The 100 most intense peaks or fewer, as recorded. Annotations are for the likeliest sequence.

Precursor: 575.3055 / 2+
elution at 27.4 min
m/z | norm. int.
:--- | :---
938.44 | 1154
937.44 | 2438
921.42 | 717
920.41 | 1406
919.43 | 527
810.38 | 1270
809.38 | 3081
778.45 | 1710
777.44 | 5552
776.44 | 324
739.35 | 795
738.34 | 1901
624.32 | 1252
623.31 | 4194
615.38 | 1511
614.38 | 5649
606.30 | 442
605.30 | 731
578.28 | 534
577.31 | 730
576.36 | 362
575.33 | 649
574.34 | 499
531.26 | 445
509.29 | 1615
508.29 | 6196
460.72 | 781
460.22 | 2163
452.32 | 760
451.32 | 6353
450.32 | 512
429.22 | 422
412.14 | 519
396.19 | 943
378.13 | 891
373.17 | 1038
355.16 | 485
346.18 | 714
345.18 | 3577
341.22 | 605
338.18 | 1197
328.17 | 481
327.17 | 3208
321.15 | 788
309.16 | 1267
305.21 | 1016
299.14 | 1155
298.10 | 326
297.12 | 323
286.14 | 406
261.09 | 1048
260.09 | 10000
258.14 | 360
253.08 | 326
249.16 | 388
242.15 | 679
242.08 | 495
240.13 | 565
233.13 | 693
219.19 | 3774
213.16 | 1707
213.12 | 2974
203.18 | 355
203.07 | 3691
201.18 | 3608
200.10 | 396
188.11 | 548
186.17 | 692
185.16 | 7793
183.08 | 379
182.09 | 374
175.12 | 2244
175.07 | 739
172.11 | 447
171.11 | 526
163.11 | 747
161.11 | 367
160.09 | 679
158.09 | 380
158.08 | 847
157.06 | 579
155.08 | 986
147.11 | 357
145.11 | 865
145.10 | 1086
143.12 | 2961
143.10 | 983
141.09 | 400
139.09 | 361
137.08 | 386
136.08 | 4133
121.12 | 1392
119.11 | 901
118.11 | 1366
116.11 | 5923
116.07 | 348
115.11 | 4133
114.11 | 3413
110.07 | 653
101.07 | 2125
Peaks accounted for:
  114.11 tag reporter
  115.11 tag reporter
  116.11 tag reporter
  118.11 tag reporter
  119.11 tag reporter
  121.12 tag reporter
  136.08 Y immonium
  137.08 Y immonium isotope
  175.07 a2
  203.07 b2
  242.08 b3-H2O
  260.09 b3
  261.09 b3 isotope
  286.14 int(DGI)
  345.18 a4
  346.18 a4 isotope
  355.16 b4-H2O
  373.17 b4
  451.32 y1
  452.32 y1 isotope
  614.38 y2
  615.38 y2 isotope
  777.44 y3
  778.45 y3 isotope
Peptide candidates:
#1 SDGIYYK[iTRAQ8plex] - 0.95
PTMs: an iTRAQ 8-plex tag on K7; Calculated mass: 1148.6020 Da; Precursor error: -4.9 ppm; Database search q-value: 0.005; Organism: Penaeus vannamei; Residues whose order the peaks leave open: S1-D2

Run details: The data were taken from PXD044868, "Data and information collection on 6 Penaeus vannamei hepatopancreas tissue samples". The material is from Penaeus vannamei. Proteolysis was carried out with trypsin. Data were collected on Q Exactive HF.